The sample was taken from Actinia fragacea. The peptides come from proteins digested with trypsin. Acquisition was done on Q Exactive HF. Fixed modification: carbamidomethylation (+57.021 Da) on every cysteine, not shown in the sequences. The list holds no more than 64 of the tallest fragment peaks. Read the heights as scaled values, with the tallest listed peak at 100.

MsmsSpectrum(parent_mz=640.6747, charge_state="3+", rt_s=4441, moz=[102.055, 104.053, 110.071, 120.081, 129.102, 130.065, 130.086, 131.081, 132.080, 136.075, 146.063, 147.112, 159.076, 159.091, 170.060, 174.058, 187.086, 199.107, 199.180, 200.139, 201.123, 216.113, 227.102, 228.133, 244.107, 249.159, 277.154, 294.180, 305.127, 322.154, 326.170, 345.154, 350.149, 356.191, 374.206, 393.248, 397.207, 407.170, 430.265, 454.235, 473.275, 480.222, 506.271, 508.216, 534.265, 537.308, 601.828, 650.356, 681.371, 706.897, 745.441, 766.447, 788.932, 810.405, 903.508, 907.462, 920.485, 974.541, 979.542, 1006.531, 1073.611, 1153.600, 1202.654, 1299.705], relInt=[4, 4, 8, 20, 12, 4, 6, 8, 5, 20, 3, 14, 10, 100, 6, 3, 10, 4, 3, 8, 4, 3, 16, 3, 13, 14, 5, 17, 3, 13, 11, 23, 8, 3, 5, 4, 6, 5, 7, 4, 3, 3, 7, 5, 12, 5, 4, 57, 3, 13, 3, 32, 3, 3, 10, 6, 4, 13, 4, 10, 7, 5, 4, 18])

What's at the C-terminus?
Lysine [K].

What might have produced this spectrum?
TGWYLPEVAHPYLVFK
Probability: 0.99

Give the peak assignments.
102.055	E immonium
110.071	H immonium
120.081	F immonium
129.102	y1-H2O
130.086	y1-NH3
131.081	a2
136.075	Y immonium
147.112	y1
159.076	b2
159.091	W immonium
199.107	int PE-CO
216.113	int GW-CO
227.102	int PE
244.107	int GW
277.154	y2-NH3
294.180	y2
322.154	int WY-CO
326.170	int PEV
345.154	b3
350.149	int WY
374.206	int YLP
393.248	y3
397.207	int PEVA
407.170	int GWY
473.275	int PYLV
480.222	a4
508.216	b4
534.265	int PEVAH
537.308	y9++
601.828	y10++
650.356	y11++
706.897	y12++
766.447	y6
903.508	y7
974.541	y8
1073.611	y9
1202.654	y10
1299.705	y11

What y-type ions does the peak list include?
y1, y2, y3, y6, y7, y8, y9, y10, y11 and y12.

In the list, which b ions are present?
b2, b3 and b4.

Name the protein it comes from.
Glyoxalase 3-like (LOC116288450, A0A6P8HEU5, Actinia tenebrosa), residues 21 to 36.